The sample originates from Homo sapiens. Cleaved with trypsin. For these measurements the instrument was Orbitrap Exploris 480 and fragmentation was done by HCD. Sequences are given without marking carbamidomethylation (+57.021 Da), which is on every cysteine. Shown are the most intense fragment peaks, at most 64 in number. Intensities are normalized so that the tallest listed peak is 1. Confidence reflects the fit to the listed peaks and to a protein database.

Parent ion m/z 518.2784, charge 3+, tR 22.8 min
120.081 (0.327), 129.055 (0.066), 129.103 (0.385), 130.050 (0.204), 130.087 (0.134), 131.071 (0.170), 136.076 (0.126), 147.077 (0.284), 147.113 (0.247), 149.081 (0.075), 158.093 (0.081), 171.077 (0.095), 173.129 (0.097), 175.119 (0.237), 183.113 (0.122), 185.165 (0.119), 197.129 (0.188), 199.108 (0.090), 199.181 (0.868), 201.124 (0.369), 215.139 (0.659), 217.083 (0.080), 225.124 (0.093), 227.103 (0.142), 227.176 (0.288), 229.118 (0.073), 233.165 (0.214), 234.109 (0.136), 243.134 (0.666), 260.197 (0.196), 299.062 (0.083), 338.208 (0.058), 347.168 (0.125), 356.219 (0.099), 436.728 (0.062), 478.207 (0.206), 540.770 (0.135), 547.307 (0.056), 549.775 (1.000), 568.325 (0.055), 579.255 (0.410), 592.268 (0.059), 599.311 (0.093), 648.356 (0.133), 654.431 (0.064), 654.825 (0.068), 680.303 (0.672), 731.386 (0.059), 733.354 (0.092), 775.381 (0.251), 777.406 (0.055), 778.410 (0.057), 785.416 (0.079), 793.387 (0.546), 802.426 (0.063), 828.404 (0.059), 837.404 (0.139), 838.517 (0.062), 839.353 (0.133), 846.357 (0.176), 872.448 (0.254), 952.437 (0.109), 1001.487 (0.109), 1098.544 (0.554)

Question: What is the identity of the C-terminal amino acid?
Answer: Residue: lysine (K).

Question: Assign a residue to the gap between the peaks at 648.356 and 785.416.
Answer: Delta = 137.060; match: histidine (H) (residue mass 137.059).

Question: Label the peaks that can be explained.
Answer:
  147.113 y1 +K
  260.197 y2 +L
  547.307 y5 +ASE
  648.356 y6 +T
  785.416 y7 +H
  872.448 y8 +S
  436.728 y8++
  1001.487 y9 +E
  1098.544 y10 +P
  549.775 y10++
  599.311 y11++ +V
  227.176 b2 +IL
  356.219 b3 +E
  129.103 y1-H2O
  130.087 y1-NH3
  540.770 y10-H2O++
  654.825 y12-H2O++
  338.208 b3-H2O
  199.181 a2

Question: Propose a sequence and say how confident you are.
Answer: ILEVPESHTASELK
Match probability: 99%
Likely also present: ELLTTMGDR, charge 2, m/z 518.26; its peaks: y1 175.119, b2 243.134, y3 347.168, y4 478.207, y5 579.255, y6 680.303, y7 793.387